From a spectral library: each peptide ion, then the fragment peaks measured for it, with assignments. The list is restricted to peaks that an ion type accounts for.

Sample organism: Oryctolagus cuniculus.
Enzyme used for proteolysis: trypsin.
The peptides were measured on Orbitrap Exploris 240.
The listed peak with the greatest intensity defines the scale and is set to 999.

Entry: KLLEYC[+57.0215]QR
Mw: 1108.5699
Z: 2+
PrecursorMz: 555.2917
mz: [112.087, 133.043, 136.076, 158.092, 175.119, 199.180, 214.191, 215.139, 224.175, 225.160, 227.176, 242.188, 243.136, 286.150, 303.177, 337.260, 446.183, 463.207, 609.246, 626.271, 737.304, 755.316, 868.399, 981.483]
intensity: [66, 97, 178, 77, 384, 203, 60, 56, 79, 54, 80, 60, 52, 75, 49, 49, 87, 64, 48, 390, 50, 450, 999, 589]
ann: ["Imm-R-NH3", "Imm-C(cam)", "Imm-Y", "y1-NH3", "y1", "internal LL-CO", "a2", "internal LE-CO", "b2-H2O", "b2-NH3", "internal LL", "b2", "internal LE", "y2-NH3", "y2", "b3-H2O", "y3-NH3", "y3", "y4-NH3", "y4", "y5-H2O", "y5", "y6", "y7"]
Probability: 99%

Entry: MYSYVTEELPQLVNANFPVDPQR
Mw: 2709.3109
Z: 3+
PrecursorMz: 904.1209
mz: [120.081, 136.076, 175.120, 267.117, 295.111, 339.204, 364.134, 400.231, 711.382, 749.407, 858.456, 972.497, 1043.536, 1116.501, 1157.574, 1256.636]
intensity: [380, 363, 380, 205, 124, 216, 108, 999, 583, 98, 186, 221, 126, 110, 296, 113]
ann: ["Imm-F", "Imm-Y", "y1", "a2", "b2", "internal LPQ", "b3-H2O", "y3", "y6", "y13++", "y7", "y8", "y9", "b9", "y10", "y11"]
Probability: 90%

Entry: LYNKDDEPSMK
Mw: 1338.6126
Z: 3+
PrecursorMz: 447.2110
mz: [129.102, 130.086, 136.076, 147.113, 223.108, 249.161, 278.154, 365.186, 462.237, 475.222, 821.340]
intensity: [999, 148, 406, 169, 29, 61, 32, 33, 71, 24, 55]
ann: ["y1-H2O", "y1-NH3", "Imm-Y", "y1", "y4-NH3++", "a2", "y2", "y3", "y4", "y8++", "y7"]
Probability: 99%

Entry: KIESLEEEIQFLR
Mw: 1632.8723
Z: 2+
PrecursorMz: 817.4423
mz: [120.081, 158.093, 175.119, 805.451, 934.502, 1063.545, 1176.639, 1263.658, 1374.688, 1392.710, 1505.796, 1506.797]
intensity: [971, 168, 999, 224, 258, 403, 212, 388, 147, 643, 263, 282]
ann: ["Imm-F", "y1-NH3", "y1", "y6", "y7", "y8", "y9", "y10", "y11-H2O", "y11", "y12", "y12 M+1"]
Probability: 99%

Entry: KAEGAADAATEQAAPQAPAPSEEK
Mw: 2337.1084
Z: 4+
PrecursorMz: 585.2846
mz: [129.066, 129.102, 130.086, 141.102, 147.113, 169.097, 185.092, 198.124, 200.103, 217.082, 226.119, 231.097, 240.098, 258.110, 276.156, 297.156, 359.156, 379.191, 443.178, 457.236, 492.232, 499.233, 527.268, 528.278, 572.273, 589.283, 598.781, 643.305, 660.320, 714.344, 757.374, 785.377, 828.410, 868.413, 886.424, 1053.520]
intensity: [122, 641, 181, 329, 341, 279, 149, 130, 144, 152, 642, 124, 151, 174, 133, 291, 104, 208, 174, 140, 110, 143, 146, 125, 100, 999, 259, 433, 192, 449, 996, 332, 243, 147, 117, 242]
ann: ["internal GA", "y1-H2O", "y1-NH3", "internal AP-CO", "y1", "internal AP", "b4-NH3++", "internal PQ-CO", "internal QA", "internal SE", "internal PQ", "internal TE", "internal EQ-H2O", "internal EQ", "y2", "internal APQ", "internal TEQ", "y7++", "internal PSEE", "b5", "y4", "b11-H2O++", "y10++", "b6", "b12++", "y5", "b13-H2O++", "b7", "y6", "b8", "y7", "b9", "y8", "b10-H2O", "b10", "y10"]
Probability: 99%

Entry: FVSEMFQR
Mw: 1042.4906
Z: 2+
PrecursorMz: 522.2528
mz: [112.087, 120.081, 158.092, 175.119, 187.108, 189.088, 217.081, 219.149, 247.144, 276.134, 286.151, 303.178, 348.122, 433.221, 450.247, 495.192, 564.259, 581.286, 692.316, 693.301, 710.329, 779.345, 780.333, 797.362, 896.433]
intensity: [11, 999, 19, 118, 12, 23, 75, 515, 73, 26, 57, 20, 52, 37, 47, 15, 17, 159, 15, 14, 64, 15, 34, 742, 72]
ann: ["Imm-R-NH3", "Imm-F", "y1-NH3", "y1", "internal VS", "internal SE-CO", "internal SE", "a2", "b2", "internal FQ", "y2-NH3", "y2", "internal SEM", "y3-NH3", "y3", "internal SEMF", "y4-NH3", "y4", "y5-H2O", "y5-NH3", "y5", "y6-H2O", "y6-NH3", "y6", "y7"]
Probability: 99%